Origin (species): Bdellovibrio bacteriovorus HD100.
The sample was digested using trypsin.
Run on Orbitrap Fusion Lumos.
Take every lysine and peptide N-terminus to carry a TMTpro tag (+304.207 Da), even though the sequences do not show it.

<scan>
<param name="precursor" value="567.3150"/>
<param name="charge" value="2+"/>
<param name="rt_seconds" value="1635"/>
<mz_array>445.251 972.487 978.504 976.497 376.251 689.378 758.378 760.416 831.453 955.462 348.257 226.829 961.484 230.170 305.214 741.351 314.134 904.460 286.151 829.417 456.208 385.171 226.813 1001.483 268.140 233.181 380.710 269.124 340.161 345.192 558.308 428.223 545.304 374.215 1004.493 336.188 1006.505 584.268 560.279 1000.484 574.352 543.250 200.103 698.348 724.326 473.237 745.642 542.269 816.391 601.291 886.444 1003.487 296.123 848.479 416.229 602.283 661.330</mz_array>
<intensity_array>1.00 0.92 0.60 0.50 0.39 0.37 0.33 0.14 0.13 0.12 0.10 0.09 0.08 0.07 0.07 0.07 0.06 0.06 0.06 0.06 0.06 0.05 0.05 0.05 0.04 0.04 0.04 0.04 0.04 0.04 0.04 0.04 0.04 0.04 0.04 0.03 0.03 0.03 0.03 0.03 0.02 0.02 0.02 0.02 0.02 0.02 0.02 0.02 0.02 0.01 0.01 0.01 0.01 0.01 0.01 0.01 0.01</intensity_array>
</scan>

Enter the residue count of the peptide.
Length: 8 residues.

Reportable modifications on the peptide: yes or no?
No, none.

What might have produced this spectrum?
APTDAAQR (99%)

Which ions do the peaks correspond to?
- int(AQ), 200.10
- y2-NH3, 286.15
- int(PTD-H2O), 296.12
- whole tag, 305.21
- int(PTD), 314.13
- a1, 348.26
- y3, 374.22
- b1, 376.25
- int(PTDA), 385.17
- y4-NH3, 428.22
- y4, 445.25
- int(PTDAA), 456.21
- y5-H2O, 542.27
- y5-NH3, 543.25
- p-H2O 2+, 558.31
- y5, 560.28
- b3, 574.35
- int(PTDAAQ), 584.27
- y6, 661.33
- b4, 689.38
- y7-NH3, 741.35
- y7, 758.38
- b5, 760.42
- b6, 831.45

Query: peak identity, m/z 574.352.
Peak at m/z 574.352, assigned b3: the first 3 residues (APT), charge 1+.

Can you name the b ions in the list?
b1, b3, b4, b5 and b6.

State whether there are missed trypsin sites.
Count: 0.